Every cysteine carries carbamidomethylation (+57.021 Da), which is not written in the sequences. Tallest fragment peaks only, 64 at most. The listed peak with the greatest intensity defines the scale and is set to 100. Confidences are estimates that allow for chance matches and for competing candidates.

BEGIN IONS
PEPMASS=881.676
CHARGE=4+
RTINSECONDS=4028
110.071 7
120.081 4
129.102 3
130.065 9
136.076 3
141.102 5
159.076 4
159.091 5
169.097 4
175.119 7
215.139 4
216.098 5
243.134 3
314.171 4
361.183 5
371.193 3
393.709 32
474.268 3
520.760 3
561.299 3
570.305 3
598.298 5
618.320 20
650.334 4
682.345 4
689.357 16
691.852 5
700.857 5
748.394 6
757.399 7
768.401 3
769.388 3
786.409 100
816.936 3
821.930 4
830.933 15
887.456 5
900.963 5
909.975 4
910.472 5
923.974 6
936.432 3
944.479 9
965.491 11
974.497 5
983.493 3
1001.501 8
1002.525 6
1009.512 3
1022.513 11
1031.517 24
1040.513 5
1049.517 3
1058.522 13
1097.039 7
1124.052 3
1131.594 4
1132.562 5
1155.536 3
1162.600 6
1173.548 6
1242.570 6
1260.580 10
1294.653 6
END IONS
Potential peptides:
1. ELAFHGSGHLLHTLFWTNMASDGGGTPAGSLGER - 0.99
Mods: none
Chemical formula: C155H231N45O48S
Cleavages seen: 27 of 33
Residues the ladder does not order: E1-L2, F4-H5, G6-H9, G32-E33
Annotated peaks:
- 786.409: y8
- 393.709: y8(2+)
- 1031.517: b18(2+)
- 618.320: y6
- 689.357: y7
- 830.933: b15(2+)
- 1058.522: y12
- 1022.513: b18-H2O(2+)
- 965.491: b17-H2O(2+)
- 1260.580: y14
- 944.479: y10
- 1001.501: y11
- 110.071: imm H
- 175.119: y1
- 757.399: b14(2+)
- 1097.039: b19(2+)
- 748.394: b14-H2O(2+)
- 1242.570: y14-H2O
- 923.974: b16(2+)
- 1162.600: b11
- 1173.548: y13
- 141.102: int PA-CO
- 887.456: y9
- 1132.562: b20(2+)
- 974.497: b17(2+)
- 691.852: b13-H2O(2+)
- 216.098: int TN
- 361.183: y3
- 159.091: imm W
- 700.857: b13(2+)
- 1040.513: y12-H2O
- 598.298: b5
- 215.139: a2
- 169.097: int PA
- 159.076: int AS
- 650.334: b12(2+)
- 821.930: b15-H2O(2+)
- 314.171: b3
- 120.081: imm F
- 561.299: y5
- 769.388: y8-NH3
- 474.268: y4
- 243.134: b2
- 1049.517: b10
- 1155.536: y13-H2O
- 983.493: y11-H2O
- 768.401: y8-H2O
- 570.305: a5
- 520.760: y12-H2O(2+)
- 1124.052: b20-NH3(2+)
- 936.432: b9

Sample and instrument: For digestion, trypsin was used. Run on Orbitrap Exploris 480, fragmented with HCD.